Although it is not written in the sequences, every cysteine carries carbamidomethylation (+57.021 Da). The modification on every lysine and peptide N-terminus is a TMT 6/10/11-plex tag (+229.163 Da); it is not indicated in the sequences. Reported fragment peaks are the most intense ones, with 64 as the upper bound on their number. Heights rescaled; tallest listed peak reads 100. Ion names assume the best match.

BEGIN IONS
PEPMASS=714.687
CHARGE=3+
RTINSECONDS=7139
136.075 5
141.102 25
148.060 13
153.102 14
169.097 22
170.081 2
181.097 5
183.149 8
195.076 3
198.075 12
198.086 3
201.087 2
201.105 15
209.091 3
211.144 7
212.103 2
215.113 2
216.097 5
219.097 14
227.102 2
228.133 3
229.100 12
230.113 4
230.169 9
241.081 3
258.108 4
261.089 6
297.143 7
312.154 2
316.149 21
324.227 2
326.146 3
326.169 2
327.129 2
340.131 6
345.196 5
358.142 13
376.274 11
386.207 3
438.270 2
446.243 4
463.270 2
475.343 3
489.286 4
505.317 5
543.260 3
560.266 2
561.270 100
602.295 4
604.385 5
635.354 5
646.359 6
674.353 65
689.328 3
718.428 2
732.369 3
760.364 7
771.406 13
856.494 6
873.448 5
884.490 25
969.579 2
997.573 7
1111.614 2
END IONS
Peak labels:
148.060,y_1 +E
219.097,y_2 +A
316.149,y_3 +P
345.196,b_1 +D
446.243,b_2 +T
561.270,b_3 +D
674.353,b_4 +I
771.406,b_5 +P
884.490,b_6 +L
997.573,b_7 +L
1111.614,b_8 +N
201.087,y_2-H2O
543.260,b_3-H2O
646.359,a_4
856.494,a_6
969.579,a_7
141.102,int PA-CO
169.097,int PA
183.149,int IP-CO
198.086,int NT-H2O
201.105,int PM-CO
209.091,int EP-H2O
211.144,int IP
212.103,int TQ-H2O
216.097,int NT
227.102,int EP
228.133,int LN
229.100,int PM
230.113,int TQ
258.108,int QE
261.089,int ME
324.227,int IPL
326.169,int DIP
340.131,int EPM-H2O
358.142,int EPM
438.270,int PLLN
230.169,intact tag
What it could be:
* DTDIPLLNTQEPMEPAE: confident
Modified residues: only the fixed ones; Cleavages seen: 11 of 16; Measured neutral mass: 2141.039 Da

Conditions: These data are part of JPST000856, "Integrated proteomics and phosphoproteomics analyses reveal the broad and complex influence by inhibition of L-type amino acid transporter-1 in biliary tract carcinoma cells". The material is from Homo sapiens. Recorded for this sample: strain: KKU-100; material: biliary tract cancer cells; extract: whole proteome. The proteins had been digested by trypsin. For these measurements the instrument was Q Exactive.